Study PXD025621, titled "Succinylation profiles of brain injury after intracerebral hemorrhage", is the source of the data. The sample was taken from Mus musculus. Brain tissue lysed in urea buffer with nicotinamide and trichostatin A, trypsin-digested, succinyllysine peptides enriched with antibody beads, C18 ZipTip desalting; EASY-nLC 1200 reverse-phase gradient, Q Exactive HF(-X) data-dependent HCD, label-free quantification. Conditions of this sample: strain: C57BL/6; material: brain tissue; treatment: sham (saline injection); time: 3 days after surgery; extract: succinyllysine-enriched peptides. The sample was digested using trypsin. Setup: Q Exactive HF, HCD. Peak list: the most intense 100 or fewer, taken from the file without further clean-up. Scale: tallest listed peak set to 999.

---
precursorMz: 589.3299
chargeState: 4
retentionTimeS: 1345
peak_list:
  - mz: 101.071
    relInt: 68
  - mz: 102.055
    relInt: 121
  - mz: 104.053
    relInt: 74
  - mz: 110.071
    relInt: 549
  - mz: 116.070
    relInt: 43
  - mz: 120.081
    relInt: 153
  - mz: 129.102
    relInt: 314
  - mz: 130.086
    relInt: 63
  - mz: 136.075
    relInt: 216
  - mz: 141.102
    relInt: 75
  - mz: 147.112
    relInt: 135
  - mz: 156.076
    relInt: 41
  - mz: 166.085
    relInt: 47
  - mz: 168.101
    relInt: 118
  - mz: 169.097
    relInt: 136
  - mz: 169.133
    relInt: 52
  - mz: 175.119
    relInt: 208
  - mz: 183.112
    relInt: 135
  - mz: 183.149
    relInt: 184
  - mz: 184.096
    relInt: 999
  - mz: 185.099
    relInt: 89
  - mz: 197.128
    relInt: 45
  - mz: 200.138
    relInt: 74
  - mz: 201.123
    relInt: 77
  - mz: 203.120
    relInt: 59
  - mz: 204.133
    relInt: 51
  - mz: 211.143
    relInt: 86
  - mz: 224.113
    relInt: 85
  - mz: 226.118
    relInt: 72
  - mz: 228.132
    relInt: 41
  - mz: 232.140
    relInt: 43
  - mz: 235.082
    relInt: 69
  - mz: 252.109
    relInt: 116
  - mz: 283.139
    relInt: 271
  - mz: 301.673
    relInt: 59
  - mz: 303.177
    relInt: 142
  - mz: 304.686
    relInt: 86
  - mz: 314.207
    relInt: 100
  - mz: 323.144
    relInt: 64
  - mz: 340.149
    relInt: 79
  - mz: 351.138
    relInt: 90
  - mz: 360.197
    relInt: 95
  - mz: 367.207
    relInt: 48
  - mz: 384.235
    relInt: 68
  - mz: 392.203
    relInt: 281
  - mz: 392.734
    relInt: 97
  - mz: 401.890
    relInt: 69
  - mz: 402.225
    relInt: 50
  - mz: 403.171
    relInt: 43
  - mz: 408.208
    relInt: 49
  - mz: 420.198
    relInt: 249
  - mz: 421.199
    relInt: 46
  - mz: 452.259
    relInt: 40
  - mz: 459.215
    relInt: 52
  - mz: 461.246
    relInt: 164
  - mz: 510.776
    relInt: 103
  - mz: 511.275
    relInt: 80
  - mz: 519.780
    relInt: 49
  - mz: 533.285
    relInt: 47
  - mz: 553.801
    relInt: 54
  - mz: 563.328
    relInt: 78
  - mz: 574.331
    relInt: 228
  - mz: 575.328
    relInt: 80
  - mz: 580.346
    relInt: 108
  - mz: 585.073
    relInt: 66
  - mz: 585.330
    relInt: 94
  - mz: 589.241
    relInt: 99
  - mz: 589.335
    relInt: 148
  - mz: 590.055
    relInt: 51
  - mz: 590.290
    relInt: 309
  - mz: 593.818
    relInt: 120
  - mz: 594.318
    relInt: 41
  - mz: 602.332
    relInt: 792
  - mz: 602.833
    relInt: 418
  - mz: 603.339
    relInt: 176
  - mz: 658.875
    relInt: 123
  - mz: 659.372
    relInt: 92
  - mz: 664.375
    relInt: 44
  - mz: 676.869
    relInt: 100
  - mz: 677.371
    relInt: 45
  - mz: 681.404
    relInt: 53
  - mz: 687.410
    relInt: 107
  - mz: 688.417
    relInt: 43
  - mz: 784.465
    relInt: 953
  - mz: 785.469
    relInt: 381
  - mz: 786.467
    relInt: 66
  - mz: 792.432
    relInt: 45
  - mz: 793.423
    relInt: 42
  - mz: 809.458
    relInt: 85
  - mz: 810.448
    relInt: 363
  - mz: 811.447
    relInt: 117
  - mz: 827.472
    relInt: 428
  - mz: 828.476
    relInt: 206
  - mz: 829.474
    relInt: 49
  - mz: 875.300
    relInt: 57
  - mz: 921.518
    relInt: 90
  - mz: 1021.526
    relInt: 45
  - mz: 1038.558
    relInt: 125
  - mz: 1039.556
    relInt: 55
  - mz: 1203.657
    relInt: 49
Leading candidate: QVRPVTEK[Succinyl]LPANHPLLTGQR, 99%
Mods: succinylation on K8
Calculated mass: 2353.2866 Da
Mass error: +1.6 ppm
Matched intensity: 63%
Bond coverage: 16 of 19
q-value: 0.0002
Observed mass: 2353.290 Da
Identified fragments: 175.119: y1, 303.177: y2, 360.197: y3, 461.246: y4, 574.331: y5, 687.410: y6, 784.465: y7, 392.734: y7++, 921.518: y8, 553.801: y10++, 1203.657: y11, 602.332: y11++, 401.890: y11+++, 658.875: y12++, 228.132: b2, 384.235: b3, 580.346: b5, 681.404: b6, 810.448: b7, 1038.558: b8, 519.780: b8++, 452.259: y8-H2O++, 593.818: y11-NH3++, 367.207: b3-NH3, 232.140: b4-H2O++, 563.328: b5-NH3, 664.375: b6-NH3, 792.432: b7-H2O, 793.423: b7-NH3, 1021.526: b8-NH3, 510.776: b8-H2O++, 101.071: a1, 200.138: a2, 585.073: parent-NH3++++, 141.102: internal PA-CO, 169.097: internal PA, 169.133: internal PV-CO, 183.112: internal VT-H2O, 183.149: internal LP-CO, 197.128: internal PV, 201.123: internal VT, 211.143: internal LP, 224.113: internal NH-CO, 252.109: internal NH, 283.139: internal PAN, 323.144: internal ANH, 420.198: internal PANH, 102.055: imm E, 110.071: imm H, 402.225: y11+++ isotope, 421.199: internal PANH isotope, 511.275: b8-H2O++ isotope, 575.328: y5 isotope, 594.318: y11-NH3++ isotope, 602.833: y11++ isotope, 603.339: y11++ 2nd isotope, 659.372: y12++ isotope, 688.417: y6 isotope, 785.469: y7 isotope, 786.467: y7 2nd isotope, 811.447: b7 isotope, 1039.556: b8 isotope